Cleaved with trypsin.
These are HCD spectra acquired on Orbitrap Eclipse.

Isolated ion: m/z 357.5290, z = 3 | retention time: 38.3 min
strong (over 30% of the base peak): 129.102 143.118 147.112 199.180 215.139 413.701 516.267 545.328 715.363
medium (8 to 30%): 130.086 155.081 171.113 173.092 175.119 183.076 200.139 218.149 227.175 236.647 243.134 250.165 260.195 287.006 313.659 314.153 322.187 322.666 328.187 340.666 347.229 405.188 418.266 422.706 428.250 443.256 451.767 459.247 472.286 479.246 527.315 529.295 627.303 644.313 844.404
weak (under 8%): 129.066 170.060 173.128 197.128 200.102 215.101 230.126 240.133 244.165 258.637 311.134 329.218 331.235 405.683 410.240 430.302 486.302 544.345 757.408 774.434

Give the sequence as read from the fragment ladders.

Precursor: m/z 357.5290; charge: 3+; neutral mass: 1069.565 Da.

For the y series, read from the C-terminus and start from water plus a proton (19.018):
y1 175.119: +156.101 = R
y2 322.187: +147.068 = F
y3 459.247: +137.060 = H
y4 516.267: +57.020 = G
y6 715.363: +199.096 = possibly A + Q
y7 844.404: +129.041 = E
Subtracting the last y ion from MH+: 226.17 = perhaps L/I + L/I

So far the sequence reads {226.17}E{199.096}GHFR, with masses in place of the unread parts.

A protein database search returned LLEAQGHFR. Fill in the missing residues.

- LL: calculated 226.168, observed 226.17
- AQ: calculated 199.096, observed 199.096
Peptide mass: 1069.567 Da (calculated).

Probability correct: 0.99
Explained peaks:
516.267  y4
199.180  a2
413.701  y7-H2O²⁺
715.363  y6
314.153  y5-NH3²⁺
175.119  y1
322.187  y2
422.706  y7²⁺
479.246  y8²⁺
459.247  y3
844.404  y7
627.303  y5-NH3
322.666  y5²⁺
227.175  b2
230.126  y3²⁺
258.637  y4²⁺
Likely also present: GLKEVQASLK (3+, m/z 358.22): y1 147.112, b2 171.113, y2 260.195, y3 347.229, y4 418.266, b4 428.250, b5 527.315, y7 774.434